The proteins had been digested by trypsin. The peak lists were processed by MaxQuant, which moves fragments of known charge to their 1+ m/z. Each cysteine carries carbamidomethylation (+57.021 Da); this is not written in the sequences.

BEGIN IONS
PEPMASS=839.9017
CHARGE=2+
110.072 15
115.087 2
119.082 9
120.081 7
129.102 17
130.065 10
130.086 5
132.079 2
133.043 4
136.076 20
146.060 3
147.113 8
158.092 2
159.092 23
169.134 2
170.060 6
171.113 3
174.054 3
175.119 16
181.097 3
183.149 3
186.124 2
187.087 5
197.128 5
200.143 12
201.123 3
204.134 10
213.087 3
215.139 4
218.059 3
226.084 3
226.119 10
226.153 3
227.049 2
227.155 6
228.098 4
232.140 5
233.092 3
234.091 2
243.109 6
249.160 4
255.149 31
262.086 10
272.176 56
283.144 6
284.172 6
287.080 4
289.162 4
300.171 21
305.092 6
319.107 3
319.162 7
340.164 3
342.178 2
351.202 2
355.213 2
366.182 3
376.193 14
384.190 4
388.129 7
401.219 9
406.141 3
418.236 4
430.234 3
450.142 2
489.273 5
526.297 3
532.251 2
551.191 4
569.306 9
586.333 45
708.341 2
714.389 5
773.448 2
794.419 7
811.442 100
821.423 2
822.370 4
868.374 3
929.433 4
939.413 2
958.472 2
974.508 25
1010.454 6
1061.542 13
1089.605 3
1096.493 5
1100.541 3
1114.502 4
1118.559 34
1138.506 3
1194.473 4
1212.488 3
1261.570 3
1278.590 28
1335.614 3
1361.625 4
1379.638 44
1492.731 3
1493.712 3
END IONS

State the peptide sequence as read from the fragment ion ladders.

The uncharged mass of the precursor at m/z 839.9017 (2+) is 1677.789 Da.

From a start of water plus a proton (19.018), the y ions read from the C-terminal end:
y1 175.119: +156.101 = R
y2 289.162: +114.043 = N
y3 376.193: +87.031 = S
y4 489.273: +113.080 = L/I
y5 586.333: +97.060 = P
y6 714.389: +128.056 = Q
y7 811.442: +97.053 = P
y8 974.508: +163.066 = Y
y9 1061.542: +87.034 = S
y10 1118.559: +57.017 = G
y11 1278.590: +160.031 = C(+57.02)
y12 1379.638: +101.048 = T
y13 1492.731: +113.093 = L/I
Difference between MH+ and the last y ion: 186.07 = W

b series, reading in from the N-terminus, initial value a proton (1.007):
b2 300.171: +299.164 = perhaps L/I + W (order unknown)
b3 401.219: +101.048 = T
b? 868.374: +467.155 = a gap, left open

The matched peptide is WLTCGSYPQPLSNR, calculated mass 1677.793 Da. The mass differences alone cannot distinguish L from I.

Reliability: 0.99
Interpreted peaks: 811.442: y7+; 272.176: a2+; 586.333: y5+; 1379.638: y12+; 1118.559: y10+; 1278.590: y11+; 974.508: y8+; 159.092: W immonium; 300.171: b2+; 136.076: Y immonium; 175.119: y1+; 376.193: y3+; 1061.542: y9+; 262.086: internal TC; 226.119: internal PQ; 401.219: b3+; 569.306: y5-NH3+; 794.419: y7-NH3+; 305.092: internal CGS; 489.273: y4+; 197.128: internal LT-H2O; 714.389: y6+; 287.080: internal CGS-H2O; 289.162: y2+; 133.043: C(cam) immonium; 215.139: internal LT; 1361.625: y12-H2O+; 1100.541: y10-H2O+; 218.059: internal CG; 1261.570: y11-NH3+; 319.107: internal TCG; 406.141: internal TCGS; 1492.731: y13+; 201.123: internal LS; 868.374: b7+; 234.091: internal TC-CO; 158.092: y1-NH3+